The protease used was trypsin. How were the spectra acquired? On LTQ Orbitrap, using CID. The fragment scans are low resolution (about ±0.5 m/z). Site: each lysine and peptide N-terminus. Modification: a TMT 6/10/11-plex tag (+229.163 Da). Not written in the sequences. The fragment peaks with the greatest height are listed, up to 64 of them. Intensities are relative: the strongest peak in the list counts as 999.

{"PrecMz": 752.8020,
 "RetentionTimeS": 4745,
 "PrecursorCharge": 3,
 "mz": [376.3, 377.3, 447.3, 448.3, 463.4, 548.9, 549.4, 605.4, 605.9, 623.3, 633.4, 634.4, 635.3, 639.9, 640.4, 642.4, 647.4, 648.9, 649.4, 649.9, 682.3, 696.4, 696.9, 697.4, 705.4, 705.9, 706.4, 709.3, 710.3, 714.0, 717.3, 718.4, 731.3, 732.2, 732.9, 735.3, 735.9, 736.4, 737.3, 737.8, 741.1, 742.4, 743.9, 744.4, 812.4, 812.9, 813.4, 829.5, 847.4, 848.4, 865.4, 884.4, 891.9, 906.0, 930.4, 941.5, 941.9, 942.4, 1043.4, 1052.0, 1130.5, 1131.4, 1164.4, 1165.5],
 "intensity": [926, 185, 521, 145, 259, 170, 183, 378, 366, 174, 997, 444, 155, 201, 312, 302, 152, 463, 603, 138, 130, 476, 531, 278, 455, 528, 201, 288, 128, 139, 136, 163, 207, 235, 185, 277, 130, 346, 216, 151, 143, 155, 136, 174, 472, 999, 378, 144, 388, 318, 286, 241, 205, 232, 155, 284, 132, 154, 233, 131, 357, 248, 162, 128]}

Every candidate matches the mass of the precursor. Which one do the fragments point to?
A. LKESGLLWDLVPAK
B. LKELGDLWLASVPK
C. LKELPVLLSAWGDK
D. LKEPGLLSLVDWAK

D, sequence LKEPGLLSLVDWAK. Totals of matched b and y ions: 7 for A, 5 for B, 5 for C and 14 for D.

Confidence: 0.99
Fragment matches:
376.3  y1
447.3  y2
633.4  y3
847.4  y5
548.9  b6^2+
605.4  b7^2+
649.4  b8^2+
705.9  b9^2+
812.9  b11^2+
906.0  b12^2+
941.5  b13^2+
829.5  b3 or y5-H2O
377.3  y1 iso1
448.3  y2 iso1
634.4  y3 iso1